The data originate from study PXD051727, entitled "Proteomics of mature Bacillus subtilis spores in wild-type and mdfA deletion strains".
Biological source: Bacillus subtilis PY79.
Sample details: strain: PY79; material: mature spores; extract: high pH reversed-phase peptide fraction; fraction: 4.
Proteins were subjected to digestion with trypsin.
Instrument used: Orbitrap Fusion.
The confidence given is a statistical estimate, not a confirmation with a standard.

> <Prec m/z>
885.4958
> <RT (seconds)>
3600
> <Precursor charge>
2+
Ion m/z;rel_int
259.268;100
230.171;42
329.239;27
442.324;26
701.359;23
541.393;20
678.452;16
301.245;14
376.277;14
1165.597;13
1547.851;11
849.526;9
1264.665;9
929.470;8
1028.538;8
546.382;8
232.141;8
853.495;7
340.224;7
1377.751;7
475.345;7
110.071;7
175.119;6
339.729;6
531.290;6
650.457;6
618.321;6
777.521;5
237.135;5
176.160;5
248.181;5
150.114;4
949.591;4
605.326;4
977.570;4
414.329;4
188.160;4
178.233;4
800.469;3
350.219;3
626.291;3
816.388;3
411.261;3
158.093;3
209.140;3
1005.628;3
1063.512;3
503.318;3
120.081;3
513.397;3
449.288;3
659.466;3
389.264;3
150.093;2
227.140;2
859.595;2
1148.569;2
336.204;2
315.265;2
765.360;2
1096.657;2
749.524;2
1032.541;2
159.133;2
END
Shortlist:
- (+229.16)-VIVHVIDM(+15.99)SGLEGR (near certain, 99%)
Molecular formula: C74[13C]4H133N20[15N]O23S | Monoisotopic mass: 1768.9708 Da | Error: +3.5 ppm | Bonds covered: 10 of 13 | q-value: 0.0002 | Protein's organism: Bacillus subtilis
Peaks accounted for:
110.07,Imm-H
158.09,y1-NH3+
175.12,y1+
230.17,tag ion
232.14,y2+
301.25,a1+
329.24,b1+
336.20,int(VHV)
350.22,int(IVH)
414.33,a2+
442.32,b2+
449.29,int(IVHV)
503.32,b7++
513.40,a3+
531.29,y5+
541.39,b3+
618.32,y6+
650.46,a4+
678.45,b4+
701.36,y7-CH4SO+
749.52,a5+
765.36,y7+
777.52,b5+
816.39,y8-CH4SO+
853.50,precursor-CH4SO++
929.47,y9-CH4SO+
1005.63,b7+
1028.54,y10-CH4SO+
1165.60,y11-CH4SO+
1264.67,y12-CH4SO+
1377.75,y13-CH4SO+